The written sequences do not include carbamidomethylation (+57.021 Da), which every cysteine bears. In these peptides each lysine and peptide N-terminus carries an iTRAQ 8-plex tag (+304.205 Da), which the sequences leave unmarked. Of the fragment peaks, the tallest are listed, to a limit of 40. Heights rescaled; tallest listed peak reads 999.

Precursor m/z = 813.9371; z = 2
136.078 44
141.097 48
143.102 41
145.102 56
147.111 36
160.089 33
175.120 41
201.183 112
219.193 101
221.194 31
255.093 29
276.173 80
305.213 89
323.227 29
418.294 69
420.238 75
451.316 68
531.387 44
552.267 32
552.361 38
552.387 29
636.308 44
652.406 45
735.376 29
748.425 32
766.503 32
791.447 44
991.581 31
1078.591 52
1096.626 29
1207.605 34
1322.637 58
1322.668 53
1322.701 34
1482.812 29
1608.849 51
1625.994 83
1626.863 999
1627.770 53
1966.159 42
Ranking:
- DESVVLQFETR	probable
Chemical formula: C64[13C]7H115N18[15N]O24 | Mass error: +1.8 ppm | Share of listed intensity explained: 48% | Cleavages seen: 6 of 10 | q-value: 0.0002 | Neutral mass: 1625.860 Da
Marked peaks:
| m/z | ion |
|---|---|
| 175.120 | y1 |
| 552.267 | y4 |
| 1078.591 | y9 |
| 1207.605 | y10 |
| 420.238 | b1 |
| 636.308 | b3 |
| 735.376 | b4 |
| 1626.863 | prec |
| 305.213 | tag ion |

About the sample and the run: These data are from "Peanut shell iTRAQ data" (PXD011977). The origin of the sample is Arachis hypogaea. The sample: run type: fraction series; material: shell; extract: high-pH reversed-phase peptide fraction; itraq channels: mixed treatment conditions. The digest was prepared with trypsin. What were the spectra measured on? TripleTOF 5600.